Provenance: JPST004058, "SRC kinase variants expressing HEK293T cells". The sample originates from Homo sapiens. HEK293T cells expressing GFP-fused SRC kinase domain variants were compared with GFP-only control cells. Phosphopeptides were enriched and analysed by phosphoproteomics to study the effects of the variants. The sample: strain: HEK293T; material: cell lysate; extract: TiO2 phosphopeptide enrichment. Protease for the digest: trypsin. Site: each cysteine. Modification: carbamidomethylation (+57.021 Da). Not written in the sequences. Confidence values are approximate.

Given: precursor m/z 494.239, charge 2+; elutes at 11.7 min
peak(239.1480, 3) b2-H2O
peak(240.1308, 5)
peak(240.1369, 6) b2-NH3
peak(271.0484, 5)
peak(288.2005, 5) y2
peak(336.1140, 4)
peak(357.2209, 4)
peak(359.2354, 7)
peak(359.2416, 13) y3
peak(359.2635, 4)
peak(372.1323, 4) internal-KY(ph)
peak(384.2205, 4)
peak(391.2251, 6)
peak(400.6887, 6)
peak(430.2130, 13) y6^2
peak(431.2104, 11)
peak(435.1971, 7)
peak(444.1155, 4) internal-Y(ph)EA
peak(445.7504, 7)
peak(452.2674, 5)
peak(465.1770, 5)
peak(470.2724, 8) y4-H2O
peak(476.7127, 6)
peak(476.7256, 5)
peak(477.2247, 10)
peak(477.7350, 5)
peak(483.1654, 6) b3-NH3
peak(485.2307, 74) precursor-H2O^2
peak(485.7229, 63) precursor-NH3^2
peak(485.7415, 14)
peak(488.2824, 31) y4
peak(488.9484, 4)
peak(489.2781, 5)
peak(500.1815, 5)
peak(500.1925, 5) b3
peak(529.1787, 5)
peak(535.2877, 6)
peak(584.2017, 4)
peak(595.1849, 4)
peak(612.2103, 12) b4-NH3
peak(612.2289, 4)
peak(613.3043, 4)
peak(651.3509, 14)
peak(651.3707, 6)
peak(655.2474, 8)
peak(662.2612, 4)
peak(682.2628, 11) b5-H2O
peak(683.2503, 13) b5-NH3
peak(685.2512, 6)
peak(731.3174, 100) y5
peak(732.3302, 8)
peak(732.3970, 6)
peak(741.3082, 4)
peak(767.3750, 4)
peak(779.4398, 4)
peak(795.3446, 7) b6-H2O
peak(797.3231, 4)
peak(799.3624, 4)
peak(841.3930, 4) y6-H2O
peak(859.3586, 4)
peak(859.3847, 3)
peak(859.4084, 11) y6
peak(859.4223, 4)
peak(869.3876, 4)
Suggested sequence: QKY(ph)EALR - 99%
Elemental formula: C40H67N12O15P; Protein's organism: Homo sapiens; Measured neutral mass: 986.463 Da; Order not shown by the fragments: L6-R7